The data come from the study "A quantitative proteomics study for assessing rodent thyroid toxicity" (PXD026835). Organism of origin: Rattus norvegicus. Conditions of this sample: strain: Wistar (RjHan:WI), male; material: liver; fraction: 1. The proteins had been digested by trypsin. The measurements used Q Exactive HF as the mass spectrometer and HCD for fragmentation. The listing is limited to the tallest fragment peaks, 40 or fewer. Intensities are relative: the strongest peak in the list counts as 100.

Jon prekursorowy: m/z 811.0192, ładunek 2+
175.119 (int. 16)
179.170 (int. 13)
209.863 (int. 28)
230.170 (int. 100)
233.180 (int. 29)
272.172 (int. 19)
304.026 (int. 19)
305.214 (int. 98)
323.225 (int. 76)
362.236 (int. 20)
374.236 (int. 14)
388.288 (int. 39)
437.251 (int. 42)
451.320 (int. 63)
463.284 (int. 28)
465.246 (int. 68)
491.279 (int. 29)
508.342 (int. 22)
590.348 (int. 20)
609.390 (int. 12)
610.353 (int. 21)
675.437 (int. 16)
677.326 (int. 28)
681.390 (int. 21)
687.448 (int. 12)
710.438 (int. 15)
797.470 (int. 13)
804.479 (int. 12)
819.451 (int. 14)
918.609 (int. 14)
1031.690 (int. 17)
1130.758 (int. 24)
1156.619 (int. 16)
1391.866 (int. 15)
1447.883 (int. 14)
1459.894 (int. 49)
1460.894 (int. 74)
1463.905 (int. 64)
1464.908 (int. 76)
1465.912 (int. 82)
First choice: [TMTpro]-GEVITLK[TMTpro]PR, 99%
Mods: a TMTpro tag on the N-terminus and a TMTpro tag on K7 | Molecular formula: C61[13C]14H131N15[15N]4O19 | Calculated mass: 1620.0220 Da | Mass error: +1.2 ppm | Species: Rattus norvegicus | Order not shown by the fragments: L6-K7
Peak labels:
y1 +R 175.119
y2 +P 272.172
y5 +TLK[TMTpro] 918.609
y6 +I 1031.690
y7 +V 1130.758
b1 +[TMTpro]-G 362.236
b2 +E 491.279
b3 +V 590.348
b5 +IT 804.479
b7++ +LK[TMTpro] 675.437
y3-NH3 687.448
a2 463.284
intact tag 305.214